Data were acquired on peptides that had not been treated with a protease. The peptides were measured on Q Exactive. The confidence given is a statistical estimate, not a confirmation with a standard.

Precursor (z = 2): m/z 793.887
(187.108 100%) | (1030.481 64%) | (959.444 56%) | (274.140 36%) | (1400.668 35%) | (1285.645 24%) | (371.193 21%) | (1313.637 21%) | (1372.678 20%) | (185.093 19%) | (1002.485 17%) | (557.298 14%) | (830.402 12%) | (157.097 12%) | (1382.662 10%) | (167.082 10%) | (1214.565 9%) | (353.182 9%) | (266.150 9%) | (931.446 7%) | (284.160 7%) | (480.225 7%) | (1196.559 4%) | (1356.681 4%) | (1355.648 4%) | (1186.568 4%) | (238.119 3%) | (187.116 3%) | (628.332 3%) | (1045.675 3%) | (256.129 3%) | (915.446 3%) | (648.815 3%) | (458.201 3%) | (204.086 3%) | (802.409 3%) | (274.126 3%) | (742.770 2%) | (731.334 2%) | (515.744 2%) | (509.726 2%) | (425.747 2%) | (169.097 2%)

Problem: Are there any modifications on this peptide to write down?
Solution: No.

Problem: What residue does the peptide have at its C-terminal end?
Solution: A = alanine.

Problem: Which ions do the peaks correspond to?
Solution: 187.108 is y2 +PA, 274.140 is y3 +S, 557.298 is y6 +PSV, 628.332 is y7 +A, 458.201 is b4, 731.334 is b7 +VSS, 830.402 is b8 +V, 959.444 is b9 +E, 480.225 is b9^2, 1030.481 is b10 +A, 515.744 is b10^2, 1214.565 is b12 +PS, 1313.637 is b13 +V, 1400.668 is b14 +S, 169.097 is y2-H2O, 256.129 is y3-H2O, 1196.559 is b12-H2O, 1382.662 is b14-H2O, 802.409 is a8, 931.446 is a9, 1002.485 is a10, 1186.568 is a12, 1285.645 is a13, 1372.678 is a14, 157.097 is int PS-CO, 167.082 is int PS-H2O, 185.093 is int PS, 266.150 is int PSV-H2O, 284.160 is int PSV, 371.193 is int PSVS

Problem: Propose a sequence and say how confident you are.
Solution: DGREVSSVEAPSVSPA, 99%